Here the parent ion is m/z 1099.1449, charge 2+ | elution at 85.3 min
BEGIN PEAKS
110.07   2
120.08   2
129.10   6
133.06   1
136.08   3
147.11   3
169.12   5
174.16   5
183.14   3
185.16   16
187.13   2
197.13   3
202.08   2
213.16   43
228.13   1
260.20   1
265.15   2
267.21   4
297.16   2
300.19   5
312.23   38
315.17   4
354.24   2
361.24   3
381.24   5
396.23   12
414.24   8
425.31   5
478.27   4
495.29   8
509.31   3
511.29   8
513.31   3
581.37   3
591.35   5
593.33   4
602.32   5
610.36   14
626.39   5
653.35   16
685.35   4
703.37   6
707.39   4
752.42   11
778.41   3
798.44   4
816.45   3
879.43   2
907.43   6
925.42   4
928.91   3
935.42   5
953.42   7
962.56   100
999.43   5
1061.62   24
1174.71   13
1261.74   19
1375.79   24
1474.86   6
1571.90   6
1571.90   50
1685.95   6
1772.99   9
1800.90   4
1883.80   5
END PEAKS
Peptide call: VLVISNPVNSLVPIVYETLK (very high, 99%)
Chemical formula: C103H173N23O29
Calculated mass: 2196.2770 Da
Precursor mass error: -0.8 ppm
Share of listed intensity explained: 75%
Neutral mass: 2196.275 Da
Order not fixed by the main ion series: V1-L2, P13-I14, Y16-E17
Ions assigned:
- 129.10: y1-H2O
- 136.08: imm(Y)
- 147.11: y1
- 185.16: a2
- 197.13: int. PV
- 213.16: b2
- 260.20: y2
- 297.16: int. ISN-H2O
- 312.23: b3
- 315.17: int. ISN
- 361.24: y3
- 414.24: int. VISN
- 425.31: b4
- 511.29: int. PVNSL
- 602.32: int. PIVYE
- 610.36: int. PVNSLV
- 626.39: b6
- 653.35: y5
- 703.37: int. PIVYET
- 752.42: y6
- 962.56: y8
- 1061.62: y9
- 1174.71: y10
- 1261.74: y11
- 1375.79: y12
- 1474.86: y13
- 1571.90: y14
- 1685.95: y15
- 1772.99: y16

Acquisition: Peptides were generated by digestion with trypsin.